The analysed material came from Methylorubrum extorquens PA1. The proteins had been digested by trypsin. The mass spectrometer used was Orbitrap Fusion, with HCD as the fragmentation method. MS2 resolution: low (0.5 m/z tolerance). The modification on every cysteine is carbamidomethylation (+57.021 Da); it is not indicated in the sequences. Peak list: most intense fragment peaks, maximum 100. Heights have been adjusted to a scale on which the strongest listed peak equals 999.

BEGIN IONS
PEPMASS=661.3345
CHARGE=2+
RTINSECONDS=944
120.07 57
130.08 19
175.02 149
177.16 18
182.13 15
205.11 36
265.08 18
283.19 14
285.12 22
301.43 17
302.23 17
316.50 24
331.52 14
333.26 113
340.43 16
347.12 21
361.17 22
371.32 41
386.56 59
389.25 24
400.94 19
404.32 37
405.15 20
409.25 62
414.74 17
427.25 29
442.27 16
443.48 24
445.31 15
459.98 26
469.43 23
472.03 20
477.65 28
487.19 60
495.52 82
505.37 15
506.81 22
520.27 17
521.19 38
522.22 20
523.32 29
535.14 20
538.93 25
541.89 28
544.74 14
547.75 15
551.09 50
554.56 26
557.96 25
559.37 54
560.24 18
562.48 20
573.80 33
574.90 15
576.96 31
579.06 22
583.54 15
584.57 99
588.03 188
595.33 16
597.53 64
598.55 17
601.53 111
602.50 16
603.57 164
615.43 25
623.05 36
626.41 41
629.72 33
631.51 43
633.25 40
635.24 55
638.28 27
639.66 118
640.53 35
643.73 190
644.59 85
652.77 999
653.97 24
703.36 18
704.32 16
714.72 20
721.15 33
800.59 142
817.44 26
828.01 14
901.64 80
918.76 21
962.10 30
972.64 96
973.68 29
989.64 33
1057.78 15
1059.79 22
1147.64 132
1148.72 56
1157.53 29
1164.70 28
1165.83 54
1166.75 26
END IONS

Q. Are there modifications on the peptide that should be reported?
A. None.

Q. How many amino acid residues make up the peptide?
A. The peptide is 12 residues long.

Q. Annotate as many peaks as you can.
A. y1 (175.02) | y5 (601.53) | y9 (989.64) | y9++ (495.52) | y11++ (588.03) | b2 (205.11) | b3 (333.26) | b4 (404.32) | b11 (1147.64) | y3-NH3 (371.32) | y4-H2O (469.43) | y5-NH3 (584.57) | y7-NH3 (800.59) | y8-NH3 (901.64) | y9-NH3 (972.64) | precursor-H2O++ (652.77) | y5 isotope (602.50) | y9-NH3 isotope (973.68) | b11 isotope (1148.72)

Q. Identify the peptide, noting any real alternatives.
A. FGQATSENVGRR (99%)

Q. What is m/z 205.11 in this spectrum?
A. The ion at m/z 205.11 is b2, corresponding to the first 2 residues (FG), charge 1+.

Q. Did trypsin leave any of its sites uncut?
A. 1, after R11.

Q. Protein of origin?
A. Protein translocase subunit SecD (secD, A0A1S1P3C0), residues 289 to 300.

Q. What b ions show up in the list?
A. b2, b3, b4 and b11.